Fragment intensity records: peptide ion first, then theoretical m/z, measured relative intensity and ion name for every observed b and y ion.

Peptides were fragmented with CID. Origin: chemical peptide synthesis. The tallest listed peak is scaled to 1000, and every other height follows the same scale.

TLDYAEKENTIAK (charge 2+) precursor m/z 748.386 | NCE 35
215.139|19 (b2)
218.150|61 (y2)
330.166|210 (b3)
331.234|70 (y3)
338.187|3 (y6++)
402.235|10 (y7++)
411.206|4 (b7++)
432.282|61 (y4)
466.756|34 (y8++)
493.229|44 (b4)
502.275|88 (y9++)
532.748|5 (b9++)
546.325|266 (y5)
564.266|64 (b5)
583.806|911 (y10++)
641.320|1000 (y11++)
675.333|521 (b12++)
675.367|521 (y6)
693.309|102 (b6)
697.862|102 (y12++)
803.462|502 (y7)
821.404|36 (b7)
932.505|536 (y8)
950.447|140 (b8)
1003.542|538 (y9)
1064.490|92 (b9)
1165.537|94 (b10)
1166.605|226 (y10)
1278.621|141 (b11)
1281.632|281 (y11)
1349.658|99 (b12)
1394.716|3 (y12)

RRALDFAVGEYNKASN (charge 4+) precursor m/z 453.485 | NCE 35
133.061|27 (y1)
157.108|3 (b2++)
166.448|1 (b4+++)
192.627|1 (b3++)
210.116|1 (y4++)
220.093|36 (y2)
249.169|5 (b4++)
253.814|1 (b6+++)
267.138|44 (y5++)
277.493|5 (b7+++)
291.130|31 (y3)
306.682|42 (b5++)
310.515|19 (b8+++)
313.210|2 (b2)
329.523|69 (b9+++)
348.669|385 (y6++)
372.537|159 (b10+++)
380.217|16 (b6++)
384.247|3 (b3)
413.190|32 (y7++)
415.735|346 (b7++)
419.225|94 (y4)
441.701|134 (y8++)
465.269|709 (b8++)
491.235|6 (y9++)
493.780|464 (b9++)
497.331|3 (b4)
507.604|116 (b13+++)
526.754|2 (y10++)
531.283|236 (b14+++)
533.268|363 (y5)
552.278|3 (y15+++)
558.301|1000 (b10++)
560.294|947 (b15+++)
600.288|8 (y11++)
612.358|11 (b5)
639.833|95 (b11++)
657.802|1 (y12++)
696.331|263 (y6)
749.862|1 (y14++)
759.426|1 (b6)
760.902|39 (b13++)
796.421|2 (b14++)
825.374|10 (y7)
830.463|2 (b7)
882.395|14 (y8)
981.464|1 (y9)

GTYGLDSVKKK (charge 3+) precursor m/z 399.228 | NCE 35
138.108|1 (y2++)
147.113|8 (y1)
159.076|173 (b2)
202.155|1 (y3++)
251.689|3 (y4++)
275.208|4 (y2)
295.205|107 (y5++)
322.140|13 (b3)
352.719|31 (y6++)
379.161|322 (b4)
403.303|5 (y3)
409.261|54 (y7++)
437.771|620 (y8++)
461.237|3 (b9++)
492.245|5 (b5)
519.303|1000 (y9++)
525.285|42 (b10++)
569.827|3 (y10++)
589.403|40 (y5)
607.272|3 (b6)
694.304|1 (b7)
704.430|1 (y6)
793.373|1 (b8)
817.514|1 (y7)
874.536|1 (y8)
921.468|1 (b9)

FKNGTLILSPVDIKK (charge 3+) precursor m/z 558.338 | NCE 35
224.121|3 (b4++)
252.163|4 (y4++)
274.645|5 (b5++)
275.208|20 (y2)
276.171|83 (b2)
331.187|16 (b6++)
350.224|173 (y6++)
387.729|33 (b7++)
388.292|57 (y3)
390.214|22 (b3)
393.740|129 (y7++)
444.271|44 (b8++)
447.235|19 (b4)
450.282|99 (y8++)
487.787|80 (b9++)
503.319|57 (y4)
506.824|79 (y9++)
536.313|45 (b10++)
563.366|1 (y10++)
602.387|47 (y5)
613.890|18 (y11++)
642.400|45 (y12++)
643.361|64 (b12++)
661.367|114 (b6)
699.422|1000 (y13++)
699.440|1000 (y6)
699.903|1000 (b13++)
763.469|26 (y14++)
763.951|26 (b14++)
774.451|258 (b7)
786.472|436 (y7)
887.535|106 (b8)
899.556|171 (y8)
974.567|63 (b9)
1012.640|21 (y9)
1125.724|4 (y10)
1170.688|3 (b11)
1285.715|5 (b12)
1398.799|5 (b13)